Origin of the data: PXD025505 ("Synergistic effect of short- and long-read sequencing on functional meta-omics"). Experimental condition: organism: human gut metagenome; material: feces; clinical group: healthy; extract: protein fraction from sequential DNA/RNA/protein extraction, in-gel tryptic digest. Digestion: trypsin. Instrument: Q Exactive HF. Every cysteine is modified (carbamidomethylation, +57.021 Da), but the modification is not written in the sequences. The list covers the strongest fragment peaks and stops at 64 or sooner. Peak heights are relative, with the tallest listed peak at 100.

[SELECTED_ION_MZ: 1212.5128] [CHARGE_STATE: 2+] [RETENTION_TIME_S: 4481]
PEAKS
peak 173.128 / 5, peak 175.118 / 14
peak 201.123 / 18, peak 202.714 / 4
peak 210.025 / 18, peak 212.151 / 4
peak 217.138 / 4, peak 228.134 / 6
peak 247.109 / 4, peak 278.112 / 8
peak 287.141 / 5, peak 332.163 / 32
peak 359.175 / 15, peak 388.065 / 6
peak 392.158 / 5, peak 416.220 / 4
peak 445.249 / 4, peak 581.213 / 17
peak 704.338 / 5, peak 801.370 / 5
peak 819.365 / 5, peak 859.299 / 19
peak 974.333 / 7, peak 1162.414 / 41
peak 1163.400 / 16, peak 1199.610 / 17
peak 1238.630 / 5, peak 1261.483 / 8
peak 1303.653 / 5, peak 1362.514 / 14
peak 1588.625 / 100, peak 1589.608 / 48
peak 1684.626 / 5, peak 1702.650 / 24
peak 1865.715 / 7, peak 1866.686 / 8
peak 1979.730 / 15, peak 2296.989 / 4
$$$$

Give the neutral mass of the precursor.
It comes to 2423.011 Da, via (m/z − 1.00728) × 2.

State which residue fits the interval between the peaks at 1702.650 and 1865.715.
Observed 163.065, residue mass 163.063, matched to tyrosine (Y).

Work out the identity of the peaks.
{"y1": 175.118, "y4": 581.213, "y6": 859.299, "y7": 974.333, "y9": 1162.414, "y10": 1261.483, "y11": 1362.514, "y13": 1588.625, "y14": 1702.650, "y15": 1865.715, "b2": 201.123, "b3": 332.163, "b4": 445.249, "y14-H2O": 1684.626, "b6-H2O": 704.338, "b7-NH3": 819.365, "a2": 173.128, "int(IN)": 228.134, "int(NY)": 278.112, "int(MIN)": 359.175, "int(NYN)": 392.158}

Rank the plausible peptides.
* SIMINYNPETVSTDYDMCDR, 99%

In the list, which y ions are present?
y1, y4, y6, y7, y9, y10, y11, y13, y14 and y15.

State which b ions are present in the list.
b2, b3 and b4.

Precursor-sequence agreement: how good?
Referenced to the computed m/z of 1212.5113, the error is +1.3 ppm.

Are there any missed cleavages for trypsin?
No missed cleavages.